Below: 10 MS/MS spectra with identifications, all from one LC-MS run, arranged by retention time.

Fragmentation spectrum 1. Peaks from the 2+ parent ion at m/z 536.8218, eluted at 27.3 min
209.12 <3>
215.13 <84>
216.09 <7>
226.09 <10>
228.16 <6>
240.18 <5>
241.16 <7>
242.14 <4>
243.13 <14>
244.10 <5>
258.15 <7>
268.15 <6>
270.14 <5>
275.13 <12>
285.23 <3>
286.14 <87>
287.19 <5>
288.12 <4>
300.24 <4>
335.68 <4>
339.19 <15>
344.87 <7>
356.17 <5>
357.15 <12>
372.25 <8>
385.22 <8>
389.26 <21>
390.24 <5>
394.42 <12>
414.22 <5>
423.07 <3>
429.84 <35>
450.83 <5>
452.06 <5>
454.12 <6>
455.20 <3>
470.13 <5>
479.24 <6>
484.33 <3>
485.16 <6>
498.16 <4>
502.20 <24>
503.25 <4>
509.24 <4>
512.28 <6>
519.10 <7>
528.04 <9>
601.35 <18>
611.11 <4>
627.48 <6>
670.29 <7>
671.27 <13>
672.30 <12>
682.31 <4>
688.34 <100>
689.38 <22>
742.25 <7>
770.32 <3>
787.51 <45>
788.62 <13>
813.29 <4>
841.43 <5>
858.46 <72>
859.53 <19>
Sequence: DVAVSVLNKK (firm)
Assignments: 275.13 = y2, 389.26 = y3, 502.20 = y4, 601.35 = y5, 688.34 = y6, 787.51 = y7, 394.42 = y7 2+, 858.46 = y8, 429.84 = y8 2+, 215.13 = b2, 286.14 = b3, 385.22 = b4, 372.25 = y3-NH3, 484.33 = y4-H2O, 268.15 = b3-H2O, 454.12 = b5-H2O, 357.15 = a4, 528.04 = parent-H2O 2+, 390.24 = y3 isotope, 503.25 = y4 isotope, 689.38 = y6 isotope, 788.62 = y7 isotope, 859.53 = y8 isotope

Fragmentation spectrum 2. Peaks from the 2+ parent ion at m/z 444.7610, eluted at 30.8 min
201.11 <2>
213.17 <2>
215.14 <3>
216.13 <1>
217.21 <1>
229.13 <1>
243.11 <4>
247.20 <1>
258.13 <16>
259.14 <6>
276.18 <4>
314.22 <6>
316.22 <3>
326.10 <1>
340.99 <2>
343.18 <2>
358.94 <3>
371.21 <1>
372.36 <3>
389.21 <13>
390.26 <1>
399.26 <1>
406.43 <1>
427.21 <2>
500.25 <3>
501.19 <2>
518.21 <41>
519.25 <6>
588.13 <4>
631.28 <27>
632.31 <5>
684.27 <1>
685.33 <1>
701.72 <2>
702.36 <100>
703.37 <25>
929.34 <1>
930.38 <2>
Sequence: SVAIEITR (firm)
Assignments: 276.18 = y2, 389.21 = y3, 518.21 = y4, 631.28 = y5, 316.22 = y5 2+, 702.36 = y6, 258.13 = b3, 390.26 = y3 isotope, 519.25 = y4 isotope, 632.31 = y5 isotope, 703.37 = y6 isotope

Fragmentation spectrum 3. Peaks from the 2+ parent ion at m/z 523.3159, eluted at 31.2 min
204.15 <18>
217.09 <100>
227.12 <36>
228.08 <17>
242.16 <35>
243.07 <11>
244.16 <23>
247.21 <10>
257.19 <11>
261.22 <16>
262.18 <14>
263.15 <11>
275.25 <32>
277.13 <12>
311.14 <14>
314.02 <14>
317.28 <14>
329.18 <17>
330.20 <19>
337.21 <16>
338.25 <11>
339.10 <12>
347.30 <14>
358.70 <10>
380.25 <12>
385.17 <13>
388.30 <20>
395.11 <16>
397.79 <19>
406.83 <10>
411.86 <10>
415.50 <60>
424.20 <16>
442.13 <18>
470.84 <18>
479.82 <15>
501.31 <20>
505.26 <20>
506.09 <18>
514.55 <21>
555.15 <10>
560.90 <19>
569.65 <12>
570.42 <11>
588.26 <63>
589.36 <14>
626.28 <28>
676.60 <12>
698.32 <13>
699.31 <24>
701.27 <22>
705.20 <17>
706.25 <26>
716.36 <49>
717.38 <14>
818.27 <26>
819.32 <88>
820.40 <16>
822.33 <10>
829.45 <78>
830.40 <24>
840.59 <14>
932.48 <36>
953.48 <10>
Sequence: SELQSLLKK (firm)
Assignments: 275.25 = y2, 388.30 = y3, 501.31 = y4, 588.26 = y5, 716.36 = y6, 829.45 = y7, 415.50 = y7 2+, 479.82 = y8 2+, 217.09 = b2, 330.20 = b3, 257.19 = y2-H2O, 514.55 = parent-H2O 2+, 589.36 = y5 isotope, 717.38 = y6 isotope, 830.40 = y7 isotope

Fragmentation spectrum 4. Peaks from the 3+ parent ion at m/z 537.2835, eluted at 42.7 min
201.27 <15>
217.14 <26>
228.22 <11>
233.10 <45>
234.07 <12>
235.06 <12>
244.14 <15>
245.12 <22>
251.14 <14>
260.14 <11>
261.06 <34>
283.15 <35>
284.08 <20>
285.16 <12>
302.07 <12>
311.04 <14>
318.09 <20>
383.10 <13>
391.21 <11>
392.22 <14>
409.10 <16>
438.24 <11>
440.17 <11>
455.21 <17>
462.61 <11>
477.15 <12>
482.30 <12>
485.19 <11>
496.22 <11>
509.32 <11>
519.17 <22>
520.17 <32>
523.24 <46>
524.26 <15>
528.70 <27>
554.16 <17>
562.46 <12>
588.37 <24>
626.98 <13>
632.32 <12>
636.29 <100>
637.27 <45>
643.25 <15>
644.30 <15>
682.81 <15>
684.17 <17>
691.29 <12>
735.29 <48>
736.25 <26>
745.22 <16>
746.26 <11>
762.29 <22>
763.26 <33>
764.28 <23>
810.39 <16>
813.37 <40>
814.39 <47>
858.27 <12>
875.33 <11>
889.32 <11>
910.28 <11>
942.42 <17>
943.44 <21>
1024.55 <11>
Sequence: LAENGYNIVINYAR (good)
Assignments: 409.10 = y3, 523.24 = y4, 636.29 = y5, 735.29 = y6, 485.19 = b5, 762.29 = b7, 875.33 = b8, 438.24 = b8 2+, 682.81 = b12 2+, 391.21 = y3-H2O, 524.26 = y4 isotope, 637.27 = y5 isotope, 736.25 = y6 isotope

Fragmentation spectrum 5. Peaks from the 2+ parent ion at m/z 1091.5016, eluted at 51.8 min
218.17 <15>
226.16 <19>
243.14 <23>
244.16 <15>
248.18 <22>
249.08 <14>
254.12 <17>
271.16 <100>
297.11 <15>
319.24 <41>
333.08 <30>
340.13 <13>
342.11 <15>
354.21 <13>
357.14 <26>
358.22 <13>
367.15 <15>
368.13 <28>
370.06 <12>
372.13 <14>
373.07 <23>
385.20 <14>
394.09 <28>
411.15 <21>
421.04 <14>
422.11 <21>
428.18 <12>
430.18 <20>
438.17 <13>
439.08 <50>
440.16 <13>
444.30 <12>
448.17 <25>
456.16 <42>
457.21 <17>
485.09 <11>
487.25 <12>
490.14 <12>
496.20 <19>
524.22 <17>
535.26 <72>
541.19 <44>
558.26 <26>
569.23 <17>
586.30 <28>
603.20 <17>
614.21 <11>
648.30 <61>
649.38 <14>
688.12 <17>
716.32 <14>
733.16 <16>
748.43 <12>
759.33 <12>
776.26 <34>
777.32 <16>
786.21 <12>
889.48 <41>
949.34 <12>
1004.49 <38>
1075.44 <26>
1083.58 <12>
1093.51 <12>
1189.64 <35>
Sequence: KNELEYFESMYEEEITK (good)
Assignments: 248.18 = y2, 490.14 = y4, 748.43 = y6, 243.14 = b2, 372.13 = b3, 485.09 = b4, 614.21 = b5, 226.16 = b2-NH3, 354.21 = b3-H2O, 759.33 = b6-H2O, 586.30 = a5

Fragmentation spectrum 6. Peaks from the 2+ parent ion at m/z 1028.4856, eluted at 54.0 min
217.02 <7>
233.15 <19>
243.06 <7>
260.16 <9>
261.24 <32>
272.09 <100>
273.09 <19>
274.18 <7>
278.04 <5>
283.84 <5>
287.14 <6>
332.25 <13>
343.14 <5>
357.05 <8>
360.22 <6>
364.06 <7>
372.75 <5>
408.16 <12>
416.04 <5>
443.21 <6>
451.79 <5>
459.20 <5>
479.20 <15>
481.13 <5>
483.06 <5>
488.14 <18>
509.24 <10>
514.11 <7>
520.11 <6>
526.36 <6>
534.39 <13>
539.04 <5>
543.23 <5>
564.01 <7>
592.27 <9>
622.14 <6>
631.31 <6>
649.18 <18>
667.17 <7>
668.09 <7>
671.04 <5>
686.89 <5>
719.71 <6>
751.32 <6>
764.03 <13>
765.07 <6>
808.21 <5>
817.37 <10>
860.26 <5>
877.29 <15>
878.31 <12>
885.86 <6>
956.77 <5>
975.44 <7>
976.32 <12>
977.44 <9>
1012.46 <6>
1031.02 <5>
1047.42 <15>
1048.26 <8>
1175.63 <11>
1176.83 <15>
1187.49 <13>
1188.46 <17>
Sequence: GSDPYFTLQAVLDDQSSGR (firm)
Assignments: 534.39 = y5, 764.03 = y7, 877.29 = y8, 976.32 = y9, 1047.42 = y10, 1175.63 = y11, 260.16 = b3, 357.05 = b4, 520.11 = b5, 667.17 = b6, 631.31 = y6-H2O, 860.26 = y8-NH3, 649.18 = y6 or b6-H2O, 765.07 = y7 isotope, 977.44 = y9 isotope, 1048.26 = y10 isotope

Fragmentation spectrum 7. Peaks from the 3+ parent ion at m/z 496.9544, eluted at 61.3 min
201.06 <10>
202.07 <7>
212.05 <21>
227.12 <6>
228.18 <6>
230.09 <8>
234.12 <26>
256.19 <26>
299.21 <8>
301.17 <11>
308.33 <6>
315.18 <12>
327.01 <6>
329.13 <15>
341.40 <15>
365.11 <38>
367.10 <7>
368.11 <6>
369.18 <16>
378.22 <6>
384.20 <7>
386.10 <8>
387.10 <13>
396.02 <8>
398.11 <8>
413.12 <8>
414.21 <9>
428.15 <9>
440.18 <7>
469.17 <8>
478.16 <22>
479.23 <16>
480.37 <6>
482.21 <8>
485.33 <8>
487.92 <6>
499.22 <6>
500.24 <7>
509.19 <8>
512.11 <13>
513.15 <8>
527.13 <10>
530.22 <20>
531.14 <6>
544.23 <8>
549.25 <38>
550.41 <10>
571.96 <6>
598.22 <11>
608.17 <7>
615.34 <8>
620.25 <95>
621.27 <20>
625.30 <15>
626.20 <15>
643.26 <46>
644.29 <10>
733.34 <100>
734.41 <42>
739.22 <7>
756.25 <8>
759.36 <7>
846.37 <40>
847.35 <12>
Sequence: ASAVSNILIAAIMSK (firm)
Assignments: 234.12 = y2, 365.11 = y3, 478.16 = y4, 549.25 = y5, 620.25 = y6, 733.34 = y7, 367.10 = y7 2+, 846.37 = y8, 230.09 = b3, 329.13 = b4, 530.22 = b6, 643.26 = b7, 212.05 = b3-H2O, 398.11 = b5-H2O, 625.30 = b7-H2O, 550.41 = y5 isotope, 621.27 = y6 isotope, 644.29 = b7 isotope, 734.41 = y7 isotope, 847.35 = y8 isotope

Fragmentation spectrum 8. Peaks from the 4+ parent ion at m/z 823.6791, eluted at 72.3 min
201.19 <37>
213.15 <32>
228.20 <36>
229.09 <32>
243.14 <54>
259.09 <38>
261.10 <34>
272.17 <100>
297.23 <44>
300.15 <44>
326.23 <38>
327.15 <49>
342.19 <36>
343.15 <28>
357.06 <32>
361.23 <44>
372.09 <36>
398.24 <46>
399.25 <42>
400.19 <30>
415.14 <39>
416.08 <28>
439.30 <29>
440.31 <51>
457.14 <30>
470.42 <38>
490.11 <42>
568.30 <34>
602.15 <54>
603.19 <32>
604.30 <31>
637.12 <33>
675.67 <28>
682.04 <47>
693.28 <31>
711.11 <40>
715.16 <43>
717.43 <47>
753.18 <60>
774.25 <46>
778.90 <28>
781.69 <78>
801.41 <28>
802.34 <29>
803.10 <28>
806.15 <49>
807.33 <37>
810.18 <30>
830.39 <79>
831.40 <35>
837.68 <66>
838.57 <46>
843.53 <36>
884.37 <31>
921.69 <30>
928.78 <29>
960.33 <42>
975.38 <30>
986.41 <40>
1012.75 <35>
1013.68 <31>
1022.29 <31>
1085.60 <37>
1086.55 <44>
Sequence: TVAQAEALEEILEEYGKPIDYVINIEVDK (good)
Assignments: 361.23 = y3, 717.43 = y6, 830.39 = y7, 802.34 = y14 2+, 1012.75 = y17 2+, 675.67 = y17 3+, 201.19 = b2, 272.17 = b3, 831.40 = y7 isotope

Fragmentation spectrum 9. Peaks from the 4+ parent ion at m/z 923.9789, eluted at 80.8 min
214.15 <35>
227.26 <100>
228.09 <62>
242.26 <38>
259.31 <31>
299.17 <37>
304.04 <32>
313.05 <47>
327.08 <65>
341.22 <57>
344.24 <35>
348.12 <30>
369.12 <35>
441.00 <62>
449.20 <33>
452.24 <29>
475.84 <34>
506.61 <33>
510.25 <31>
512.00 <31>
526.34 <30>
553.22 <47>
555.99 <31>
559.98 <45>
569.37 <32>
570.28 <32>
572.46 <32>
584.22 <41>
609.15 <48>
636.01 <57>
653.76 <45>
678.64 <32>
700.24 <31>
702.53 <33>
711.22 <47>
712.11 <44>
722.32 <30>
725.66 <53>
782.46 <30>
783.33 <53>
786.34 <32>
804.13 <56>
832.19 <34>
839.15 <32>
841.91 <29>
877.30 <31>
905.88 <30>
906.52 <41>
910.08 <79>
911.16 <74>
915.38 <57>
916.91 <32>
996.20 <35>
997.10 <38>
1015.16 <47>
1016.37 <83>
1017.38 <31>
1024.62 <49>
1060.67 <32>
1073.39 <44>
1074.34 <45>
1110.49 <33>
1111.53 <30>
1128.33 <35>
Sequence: NIVAAELADSC(+57.02)EVQLAYAIGVAQPVSISINTFGSGK (good)
Assignments: 348.12 = y4, 1110.49 = y11, 327.08 = b3, 711.22 = b7, 782.46 = b8, 1016.37 = b19 2+, 452.24 = b5-NH3, 299.17 = a3

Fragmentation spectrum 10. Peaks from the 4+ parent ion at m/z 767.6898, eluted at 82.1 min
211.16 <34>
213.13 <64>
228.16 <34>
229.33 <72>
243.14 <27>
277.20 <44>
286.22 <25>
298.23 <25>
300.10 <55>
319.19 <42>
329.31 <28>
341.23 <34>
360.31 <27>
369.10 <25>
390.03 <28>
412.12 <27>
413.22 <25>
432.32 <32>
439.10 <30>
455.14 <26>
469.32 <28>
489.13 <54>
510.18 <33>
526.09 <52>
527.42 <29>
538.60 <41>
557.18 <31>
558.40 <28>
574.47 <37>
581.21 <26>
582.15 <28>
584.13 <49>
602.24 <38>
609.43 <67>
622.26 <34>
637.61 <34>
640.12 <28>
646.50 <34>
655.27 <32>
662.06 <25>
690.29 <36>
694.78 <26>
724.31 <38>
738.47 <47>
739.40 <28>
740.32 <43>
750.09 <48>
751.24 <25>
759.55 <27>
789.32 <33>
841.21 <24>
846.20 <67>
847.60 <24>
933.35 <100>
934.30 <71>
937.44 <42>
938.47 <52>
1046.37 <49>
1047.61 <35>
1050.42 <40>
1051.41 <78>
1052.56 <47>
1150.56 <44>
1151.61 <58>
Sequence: VEAPLVEAQLIETALLNIVNYQTLIATK (good)
Assignments: 319.19 = y3, 432.32 = y4, 646.50 = y6, 1051.41 = y9, 1150.56 = y10, 300.10 = b3, 510.18 = b5, 609.43 = b6, 738.47 = b7, 1050.42 = b10, 789.32 = b15 2+, 846.20 = b16 2+, 527.42 = y5-H2O, 369.10 = a4, 469.32 = y8 2+ or b9 2+, 937.44 = y8 or b9, 739.40 = b7 isotope, 1052.56 = y9 isotope

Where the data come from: Sample: Bacillus subtilis subsp. subtilis NCIB 3610 = ATCC 6051 = DSM 10. Experimental condition: strain: NCIB 3610; material: pellicle biofilm cells; time: 28 h. The protease here was trypsin. Note that fragmentation was by HCD. MS2 resolution: low (0.5 m/z tolerance).